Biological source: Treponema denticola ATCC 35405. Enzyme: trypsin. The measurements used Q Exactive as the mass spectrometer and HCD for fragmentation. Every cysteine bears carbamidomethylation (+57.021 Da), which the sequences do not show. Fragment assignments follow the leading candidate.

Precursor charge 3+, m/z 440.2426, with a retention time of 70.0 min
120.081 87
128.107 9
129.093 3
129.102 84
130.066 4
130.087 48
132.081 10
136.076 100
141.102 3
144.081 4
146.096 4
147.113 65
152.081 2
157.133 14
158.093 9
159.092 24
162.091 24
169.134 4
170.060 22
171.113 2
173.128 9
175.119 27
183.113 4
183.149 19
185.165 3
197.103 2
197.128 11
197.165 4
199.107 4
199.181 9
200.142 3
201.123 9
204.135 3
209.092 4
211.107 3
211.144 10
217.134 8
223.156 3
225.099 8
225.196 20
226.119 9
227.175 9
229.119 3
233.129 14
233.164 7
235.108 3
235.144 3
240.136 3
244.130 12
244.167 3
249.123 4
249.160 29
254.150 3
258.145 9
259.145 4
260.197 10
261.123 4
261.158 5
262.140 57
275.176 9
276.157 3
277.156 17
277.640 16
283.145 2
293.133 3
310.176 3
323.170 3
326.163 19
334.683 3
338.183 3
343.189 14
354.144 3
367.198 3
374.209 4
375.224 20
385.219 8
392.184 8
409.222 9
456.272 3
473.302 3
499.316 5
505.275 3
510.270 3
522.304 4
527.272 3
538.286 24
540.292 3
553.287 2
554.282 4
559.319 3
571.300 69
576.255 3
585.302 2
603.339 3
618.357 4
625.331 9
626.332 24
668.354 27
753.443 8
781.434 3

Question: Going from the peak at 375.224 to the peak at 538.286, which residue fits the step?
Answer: The spacing comes out at 163.062. That corresponds to tyrosine (Y), residue mass 163.063.

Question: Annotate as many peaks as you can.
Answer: 129.10 is y1-H2O; 130.09 is y1-NH3; 136.08 is Y immonium; 147.11 is y1; 159.09 is W immonium; 183.15 is internal PL-CO; 201.12 is internal ID-CO; 211.14 is internal PL; 229.12 is internal ID; 244.13 is y2-H2O; 249.16 is internal LY-CO; 262.14 is y2; 277.16 is internal LY; 277.64 is b4-NH3++; 326.16 is b2-NH3; 334.68 is b5++; 343.19 is b2; 374.21 is internal PLY; 375.22 is y3; 385.22 is internal RID; 392.18 is internal YLD; 456.27 is b3; 538.29 is y4; 553.29 is b4-H2O; 571.30 is b4; 668.35 is b5; 753.44 is a6; 781.43 is b6

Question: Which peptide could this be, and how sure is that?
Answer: WRIDPLYLDK
Confidence in the match: 99%
Runners-up: none in contention

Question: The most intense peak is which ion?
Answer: The annotation at m/z 136.076 is Y immonium, which stands for the immonium ion of tyrosine.

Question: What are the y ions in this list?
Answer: y1, y2, y3 and y4.

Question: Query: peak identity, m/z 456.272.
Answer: What appears at m/z 456.272 is b3, namely the first 3 residues (WRI), charge 1+.

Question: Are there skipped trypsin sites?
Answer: Yes: after R2 (1 in all).